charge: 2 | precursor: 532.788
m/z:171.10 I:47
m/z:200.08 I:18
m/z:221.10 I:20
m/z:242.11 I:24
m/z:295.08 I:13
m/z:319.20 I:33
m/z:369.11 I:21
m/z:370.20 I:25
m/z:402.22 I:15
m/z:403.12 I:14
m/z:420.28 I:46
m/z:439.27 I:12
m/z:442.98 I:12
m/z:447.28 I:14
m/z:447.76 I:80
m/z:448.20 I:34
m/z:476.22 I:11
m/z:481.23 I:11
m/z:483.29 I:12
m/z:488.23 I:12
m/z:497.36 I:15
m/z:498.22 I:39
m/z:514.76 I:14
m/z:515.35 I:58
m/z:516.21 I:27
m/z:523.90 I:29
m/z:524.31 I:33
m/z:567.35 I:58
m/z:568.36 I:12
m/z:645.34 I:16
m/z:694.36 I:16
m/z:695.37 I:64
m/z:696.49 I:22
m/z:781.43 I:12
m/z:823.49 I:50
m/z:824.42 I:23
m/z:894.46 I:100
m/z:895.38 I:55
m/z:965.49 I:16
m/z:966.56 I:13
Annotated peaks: 319.20: y3 +TAK; 420.28: y4 +T; 567.35: y5 +F; 695.37: y6 +Q; 823.49: y7 +Q; 894.46: y8 +A; 447.76: y8++; 965.49: y9 +A; 483.29: y9++; 171.10: b2 +VA; 242.11: b3 +A; 370.20: b4 +Q; 498.22: b5 +Q; 645.34: b6 +F; 200.08: y2-H2O; 402.22: y4-H2O; 481.23: b5-NH3; 523.90: precursor-H2O++; 568.36: y5 isotope; 696.49: y6 isotope; 824.42: y7 isotope; 895.38: y8 isotope
Peptide matches:
1. VAAQQFTTAK | high
PTMs: none | Calculated monoisotopic mass: 1063.5662 Da | Backbone bonds with an ion: 7 of 9 | Protein match: glutamate-1-semialdehyde 2,1-aminomutase (AB1Y20_012004, A0AB34IPD1) | Protein positions: 29-38 | Organism: Prymnesium parvum | Precursor neutral mass: 1063.561 Da | Cleavage: one end was not made by the enzyme

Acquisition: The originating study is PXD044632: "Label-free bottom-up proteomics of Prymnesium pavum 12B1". The sample material stems from Prymnesium parvum. The sample: strain: 12B1; material: lyophilized cell pellet; extract: tryptic peptides (urea/SDS lysate). Enzymatic digestion was performed using trypsin. The fragmentation method was CID, and the measurements were made on Orbitrap Fusion. MS2 resolution: low (0.5 m/z tolerance).